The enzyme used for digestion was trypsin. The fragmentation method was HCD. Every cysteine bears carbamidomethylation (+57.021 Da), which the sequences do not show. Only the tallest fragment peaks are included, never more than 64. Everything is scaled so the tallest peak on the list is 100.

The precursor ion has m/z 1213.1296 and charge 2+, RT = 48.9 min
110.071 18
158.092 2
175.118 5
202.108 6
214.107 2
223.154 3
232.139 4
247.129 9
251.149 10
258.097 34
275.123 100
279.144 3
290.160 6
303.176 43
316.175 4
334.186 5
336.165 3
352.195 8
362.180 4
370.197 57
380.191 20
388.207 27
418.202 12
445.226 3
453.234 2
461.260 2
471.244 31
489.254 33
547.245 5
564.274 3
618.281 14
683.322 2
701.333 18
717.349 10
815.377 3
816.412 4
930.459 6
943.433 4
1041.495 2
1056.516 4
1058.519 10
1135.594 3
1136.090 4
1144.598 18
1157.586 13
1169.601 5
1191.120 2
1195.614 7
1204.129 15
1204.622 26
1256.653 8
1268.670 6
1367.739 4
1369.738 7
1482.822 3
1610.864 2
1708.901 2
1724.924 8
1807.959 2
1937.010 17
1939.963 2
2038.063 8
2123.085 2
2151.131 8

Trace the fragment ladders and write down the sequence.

Precursor m/z = 1213.1296, charge = 2+, neutral mass = 2424.245 Da.

We read the y series from the C-terminus, starting from water plus a proton (19.018):
y1 175.118: +156.100 = R
y2 232.139: +57.021 = G
y3 303.176: +71.037 = A
y4 418.202: +115.026 = D
y5 547.245: +129.043 = E
y6 618.281: +71.036 = A
y7 717.349: +99.068 = V
y8 816.412: +99.063 = V
y9 930.459: +114.047 = N
y10 1058.519: +128.060 = Q
y11 1157.586: +99.067 = V
y12 1256.653: +99.067 = V
y13 1369.738: +113.085 = L/I
y14 1482.822: +113.084 = L/I
y15 1610.864: +128.042 = Q
y16 1724.924: +114.060 = N
y18 1937.010: +212.086 = a gap (could be D + P, in either order)
y19 2038.063: +101.053 = T
y20 2151.131: +113.068 = L/I
Gap from the last y ion to MH+: 274.12 = possibly H + H

Reading the b ions from the N-terminus, with a proton (1.007) as the start:
b2 275.123: +274.116 = possibly H + H
b3 388.207: +113.084 = L/I
b4 489.254: +101.047 = T
b6 701.333: +212.079 = a gap (could be D + P, in either order)
b7 815.377: +114.044 = N
b8 943.433: +128.056 = Q
b9 1056.516: +113.083 = L/I
b10 1169.601: +113.085 = L/I
b11 1268.670: +99.069 = V
b12 1367.739: +99.069 = V
b? 1708.901: +341.162 = a gap of unknown composition
b? 1807.959: +99.058 = V
b? 2123.085: +315.126 = a gap (could be E + W, in either order)
The last b ion falls 284.16 short of MH+ minus water, which corresponds to a gap (could be Q + R, in either order)

Sequence with mass gaps: {274.116}LT{212.079}NQLLVVQNVVAEDAGR. Any L could be I.

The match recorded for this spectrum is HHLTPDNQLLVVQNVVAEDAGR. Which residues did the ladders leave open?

HH weighs 274.118, for the gap of 274.116.
PD weighs 212.080, for the gap of 212.079.
Total: 2424.251 Da calculated, 2424.245 Da from the precursor.

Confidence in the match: 99%
Assigned peaks: 110.071 = immonium H, 158.092 = y1-NH3, 175.118 = y1, 223.154 = int HL-CO, 232.139 = y2, 247.129 = a2, 251.149 = int HL, 275.123 = b2, 303.176 = y3, 334.186 = int HLT-H2O, 352.195 = int HLT, 370.197 = b3-H2O, 388.207 = b3, 418.202 = y4, 461.260 = a4, 471.244 = b4-H2O, 489.254 = b4, 547.245 = y5, 618.281 = y6, 683.322 = b6-H2O, 701.333 = b6, 717.349 = y7, 815.377 = b7, 816.412 = y8, 930.459 = y9, 943.433 = b8, 1041.495 = y10-NH3, 1056.516 = b9, 1058.519 = y10, 1135.594 = y21-H2O^2+, 1136.090 = y21-NH3^2+, 1144.598 = y21^2+, 1157.586 = y11, 1169.601 = b10, 1204.129 = prec-H2O^2+, 1204.622 = prec-NH3^2+, 1256.653 = y12, 1268.670 = b11, 1367.739 = b12, 1369.738 = y13, 1482.822 = y14, 1610.864 = y15, 1708.901 = b15, 1724.924 = y16, 1807.959 = b16, 1937.010 = y18, 2038.063 = y19, 2123.085 = b19, 2151.131 = y20